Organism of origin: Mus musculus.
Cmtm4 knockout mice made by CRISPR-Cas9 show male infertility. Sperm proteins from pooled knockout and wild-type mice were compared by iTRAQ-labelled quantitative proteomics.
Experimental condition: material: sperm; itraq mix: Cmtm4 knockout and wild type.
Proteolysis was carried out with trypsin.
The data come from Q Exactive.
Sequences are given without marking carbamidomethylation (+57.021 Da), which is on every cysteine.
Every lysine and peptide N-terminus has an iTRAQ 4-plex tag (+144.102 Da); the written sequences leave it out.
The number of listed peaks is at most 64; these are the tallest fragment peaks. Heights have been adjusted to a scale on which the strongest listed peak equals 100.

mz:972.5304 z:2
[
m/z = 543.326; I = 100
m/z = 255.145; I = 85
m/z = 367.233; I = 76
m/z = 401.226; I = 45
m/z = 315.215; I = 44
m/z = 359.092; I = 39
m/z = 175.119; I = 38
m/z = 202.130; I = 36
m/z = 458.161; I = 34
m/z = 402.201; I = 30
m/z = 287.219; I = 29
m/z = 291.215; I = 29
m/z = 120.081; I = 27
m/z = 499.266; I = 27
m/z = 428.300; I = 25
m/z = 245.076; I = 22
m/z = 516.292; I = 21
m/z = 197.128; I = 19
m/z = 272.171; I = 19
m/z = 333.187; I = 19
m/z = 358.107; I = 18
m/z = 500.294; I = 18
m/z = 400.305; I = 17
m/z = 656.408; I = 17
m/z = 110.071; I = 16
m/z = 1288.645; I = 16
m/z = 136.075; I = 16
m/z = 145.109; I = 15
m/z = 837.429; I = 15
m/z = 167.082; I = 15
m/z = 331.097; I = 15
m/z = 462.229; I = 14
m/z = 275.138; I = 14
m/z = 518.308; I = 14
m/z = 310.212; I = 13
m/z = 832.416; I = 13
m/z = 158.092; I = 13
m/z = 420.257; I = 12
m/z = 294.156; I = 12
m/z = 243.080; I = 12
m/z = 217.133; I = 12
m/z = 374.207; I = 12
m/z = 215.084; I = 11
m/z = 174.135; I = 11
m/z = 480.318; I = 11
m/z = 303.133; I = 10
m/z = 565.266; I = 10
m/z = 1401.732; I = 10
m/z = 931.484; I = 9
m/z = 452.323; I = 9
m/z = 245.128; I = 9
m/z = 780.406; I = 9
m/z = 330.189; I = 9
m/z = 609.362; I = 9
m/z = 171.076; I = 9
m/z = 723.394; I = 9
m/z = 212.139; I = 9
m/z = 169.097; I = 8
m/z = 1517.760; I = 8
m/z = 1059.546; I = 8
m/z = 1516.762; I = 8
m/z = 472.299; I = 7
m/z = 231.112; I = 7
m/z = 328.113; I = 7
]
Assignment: GLLDLTQQVLQEEGTR, very high
Theoretical neutral mass: 1943.0446 Da
Explained intensity: 35%
Bond coverage: 11 of 15
Stretches of unproven order: T6-Q7, L10-E12, G14-T15
What each peak is:
y1: 175.119
y3: 333.187
y4: 462.229
y7: 832.416
y8: 931.484
y9: 1059.546
y11: 1288.645
y12: 1401.732
y13: 1516.762
b1: 202.130
b2: 315.215
b3: 428.300
b4: 543.326
b5: 656.408
y1-NH3: 158.092
a1: 174.135
a2: 287.219
a3: 400.305
intact tag: 145.109
y13 M+1: 1517.760